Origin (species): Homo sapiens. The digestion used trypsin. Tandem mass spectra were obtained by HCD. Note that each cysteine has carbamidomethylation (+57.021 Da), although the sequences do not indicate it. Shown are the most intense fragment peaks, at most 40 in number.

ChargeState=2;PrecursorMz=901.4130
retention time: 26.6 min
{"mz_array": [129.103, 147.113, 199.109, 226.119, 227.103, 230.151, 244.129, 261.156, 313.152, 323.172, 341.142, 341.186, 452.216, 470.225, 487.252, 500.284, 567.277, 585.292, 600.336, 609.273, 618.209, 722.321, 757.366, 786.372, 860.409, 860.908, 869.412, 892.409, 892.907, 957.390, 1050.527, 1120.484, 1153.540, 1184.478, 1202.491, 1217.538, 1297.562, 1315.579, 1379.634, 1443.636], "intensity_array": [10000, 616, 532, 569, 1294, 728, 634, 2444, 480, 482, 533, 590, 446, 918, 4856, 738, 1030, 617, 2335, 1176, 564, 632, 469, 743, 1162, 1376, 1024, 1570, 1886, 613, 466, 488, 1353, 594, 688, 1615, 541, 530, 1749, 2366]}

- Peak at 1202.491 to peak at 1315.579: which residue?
  For a gap of 113.088, the match is leucine or isoleucine (L/I), with residue mass 113.084.

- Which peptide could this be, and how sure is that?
  ETKPEPM[+15.9949]EEDLPENK
Match confidence: almost certain, 99%

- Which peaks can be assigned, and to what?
  129.10 y1-18; 147.11 y1; 199.11 internal PE-28; 227.10 internal PE; 230.15 internal TK; 244.13 y2-17; 261.16 y2; 341.19 b3-18; 470.23 y4-17; 487.25 y4; 567.28 b5-18; 585.29 b5; 600.34 y5; 609.27 y10^2; 618.21 internal PM[+15.9949]EED; 722.32 y12^2; 786.37 y13^2; 869.41 parent-64^2; 892.41 parent-18^2; 892.91 parent-17^2; 1120.48 y9; 1153.54 y10-64; 1184.48 b10-18; 1202.49 b10; 1217.54 y10; 1297.56 b11-18; 1315.58 b11; 1379.63 y12-64; 1443.64 y12